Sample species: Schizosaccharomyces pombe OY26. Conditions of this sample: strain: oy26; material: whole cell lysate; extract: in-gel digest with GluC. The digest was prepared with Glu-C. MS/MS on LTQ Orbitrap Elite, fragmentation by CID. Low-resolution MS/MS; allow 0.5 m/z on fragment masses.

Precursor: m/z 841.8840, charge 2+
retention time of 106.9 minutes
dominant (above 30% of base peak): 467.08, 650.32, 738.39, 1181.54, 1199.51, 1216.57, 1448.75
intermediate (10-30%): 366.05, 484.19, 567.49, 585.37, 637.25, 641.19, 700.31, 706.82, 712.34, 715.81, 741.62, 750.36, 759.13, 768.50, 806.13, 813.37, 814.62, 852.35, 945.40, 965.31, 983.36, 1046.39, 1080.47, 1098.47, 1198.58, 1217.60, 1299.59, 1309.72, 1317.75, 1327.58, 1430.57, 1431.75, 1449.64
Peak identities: y3 366.05; y4 467.08; b4 484.19; b5-H2O 567.49; b5 585.37; y6 637.25; b6 700.31; y7 738.39; b7-H2O 813.37; y8 852.35; b8 945.40; y9-H2O 965.31; y9 983.36; b9 1046.39; y10-H2O 1080.47; y10 1098.47; b11-H2O 1198.58; y11 1199.51; b11 1216.57; b11 M+1 1217.60; b12-H2O 1299.59; b12 1317.75; y12 1327.58; b13-H2O 1430.57; b13-H2O M+1 1431.75; b13 1448.75; b13 M+1 1449.64
Interpretation: ELLQTDMNTGLTMSE
Estimated confidence: high, 99%
Modified residues: none
Chemical formula: C68H115N17O28S2
Share of listed intensity explained: 72%
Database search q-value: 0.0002
Protein: Plasma membrane ATPase 1 (pma1, P09627)
Residues: 76-90
Residues whose order the peaks leave open: E1-L3, G10-L11, S14-E15